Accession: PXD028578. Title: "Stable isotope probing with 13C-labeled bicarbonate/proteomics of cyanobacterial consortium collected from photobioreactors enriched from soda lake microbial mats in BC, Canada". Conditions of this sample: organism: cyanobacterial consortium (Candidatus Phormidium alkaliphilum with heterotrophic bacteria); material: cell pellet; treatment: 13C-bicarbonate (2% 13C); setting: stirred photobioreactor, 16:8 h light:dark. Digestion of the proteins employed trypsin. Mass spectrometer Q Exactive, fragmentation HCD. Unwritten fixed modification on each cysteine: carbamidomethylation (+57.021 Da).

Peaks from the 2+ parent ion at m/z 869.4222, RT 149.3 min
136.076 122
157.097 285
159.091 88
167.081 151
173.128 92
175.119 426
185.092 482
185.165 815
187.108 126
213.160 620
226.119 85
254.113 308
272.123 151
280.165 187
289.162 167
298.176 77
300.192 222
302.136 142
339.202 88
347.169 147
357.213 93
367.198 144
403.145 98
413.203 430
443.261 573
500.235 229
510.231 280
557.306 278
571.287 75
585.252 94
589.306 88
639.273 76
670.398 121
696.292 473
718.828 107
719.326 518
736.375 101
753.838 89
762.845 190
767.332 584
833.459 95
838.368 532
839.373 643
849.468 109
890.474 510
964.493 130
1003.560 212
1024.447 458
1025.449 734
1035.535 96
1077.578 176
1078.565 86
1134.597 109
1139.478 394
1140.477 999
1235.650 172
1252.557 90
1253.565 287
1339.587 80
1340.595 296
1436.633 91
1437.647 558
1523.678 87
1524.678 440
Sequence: CDTGNILDIFGKDNR
Est. probability: 0.90
PTMs: only the fixed ones; Formula: C72H116N22O26S; Theoretical neutral mass: 1736.8152 Da; Precursor error: +8.4 ppm; Intensity explained: 7%; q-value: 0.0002
What each peak is: 175.12: y1, 1077.58: y9, 289.16: y2, 964.49: y8, 849.47: y7, 736.38: y6, 589.31: y5